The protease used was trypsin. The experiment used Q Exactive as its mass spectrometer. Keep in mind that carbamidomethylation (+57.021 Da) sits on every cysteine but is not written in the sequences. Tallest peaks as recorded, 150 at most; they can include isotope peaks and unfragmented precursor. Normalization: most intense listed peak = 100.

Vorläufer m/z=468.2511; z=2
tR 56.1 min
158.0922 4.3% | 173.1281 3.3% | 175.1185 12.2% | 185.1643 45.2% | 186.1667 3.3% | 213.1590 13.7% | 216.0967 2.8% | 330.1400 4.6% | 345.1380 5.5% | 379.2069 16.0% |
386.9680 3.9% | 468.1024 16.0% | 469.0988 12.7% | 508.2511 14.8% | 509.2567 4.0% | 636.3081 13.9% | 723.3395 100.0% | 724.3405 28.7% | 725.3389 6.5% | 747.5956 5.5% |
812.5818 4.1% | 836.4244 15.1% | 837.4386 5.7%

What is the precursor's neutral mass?
The m/z less the proton mass (1.00728), all multiplied by 2, is 934.488 Da.

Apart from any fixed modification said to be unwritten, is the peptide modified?
Modifications to report: none.

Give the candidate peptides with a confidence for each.
1. VLSQEFGR - almost certain, 99%

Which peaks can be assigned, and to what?
175.1185: y1, 379.2069: y3, 508.2511: y4, 636.3081: y5, 723.3395: y6, 836.4244: y7, 213.1590: b2, 158.0922: y1-17, 185.1643: a2, 216.0967: int SQ, 345.1380: int SQE, 186.1667: a2 13C, 509.2567: y4 13C, 724.3405: y6 13C, 725.3389: y6 13C2